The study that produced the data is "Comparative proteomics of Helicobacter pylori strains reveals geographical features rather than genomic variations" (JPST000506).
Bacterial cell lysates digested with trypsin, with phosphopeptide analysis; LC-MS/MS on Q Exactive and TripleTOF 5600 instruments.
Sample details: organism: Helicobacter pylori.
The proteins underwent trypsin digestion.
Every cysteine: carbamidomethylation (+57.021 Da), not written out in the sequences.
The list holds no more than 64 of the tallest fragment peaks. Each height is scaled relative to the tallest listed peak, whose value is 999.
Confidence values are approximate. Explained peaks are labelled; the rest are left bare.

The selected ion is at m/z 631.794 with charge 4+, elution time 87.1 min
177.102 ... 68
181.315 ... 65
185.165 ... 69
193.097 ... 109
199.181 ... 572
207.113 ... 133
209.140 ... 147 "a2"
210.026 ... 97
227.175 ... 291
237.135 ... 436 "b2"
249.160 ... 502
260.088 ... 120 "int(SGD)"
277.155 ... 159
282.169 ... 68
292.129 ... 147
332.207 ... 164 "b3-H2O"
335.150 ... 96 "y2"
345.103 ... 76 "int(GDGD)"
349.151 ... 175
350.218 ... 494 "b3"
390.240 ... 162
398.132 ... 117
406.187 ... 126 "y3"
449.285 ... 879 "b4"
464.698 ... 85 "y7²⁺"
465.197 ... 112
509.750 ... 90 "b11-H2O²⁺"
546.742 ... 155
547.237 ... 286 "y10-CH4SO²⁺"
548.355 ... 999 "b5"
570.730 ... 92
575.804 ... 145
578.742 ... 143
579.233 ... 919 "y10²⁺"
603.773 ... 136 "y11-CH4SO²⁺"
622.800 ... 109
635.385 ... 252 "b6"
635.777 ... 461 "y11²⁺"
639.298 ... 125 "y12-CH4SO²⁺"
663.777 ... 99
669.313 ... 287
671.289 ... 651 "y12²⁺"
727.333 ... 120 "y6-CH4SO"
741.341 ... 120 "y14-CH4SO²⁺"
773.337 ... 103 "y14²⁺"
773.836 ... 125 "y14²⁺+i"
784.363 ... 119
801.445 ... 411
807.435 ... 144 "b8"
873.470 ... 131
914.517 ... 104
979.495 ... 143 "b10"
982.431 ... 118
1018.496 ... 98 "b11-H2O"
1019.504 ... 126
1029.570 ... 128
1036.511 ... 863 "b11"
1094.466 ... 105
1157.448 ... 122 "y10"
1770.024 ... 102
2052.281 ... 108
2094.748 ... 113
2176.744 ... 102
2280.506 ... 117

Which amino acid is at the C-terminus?
Arginine, i.e. R.

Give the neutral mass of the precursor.
By the relation M = (m/z − 1.00728) × 4, M is 2523.147 Da.

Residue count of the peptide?
24 residues long.

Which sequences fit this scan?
{"HVIVVSGDGDGFAIGGN[+0.9840]HTM[+15.9949]HACR": "fairly confident, 95%"}

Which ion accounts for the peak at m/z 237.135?
That peak, m/z 237.135, is b2: the first 2 residues (HV), charge 1+.

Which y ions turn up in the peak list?
y2, y3, y7, y10, y11, y12 and y14.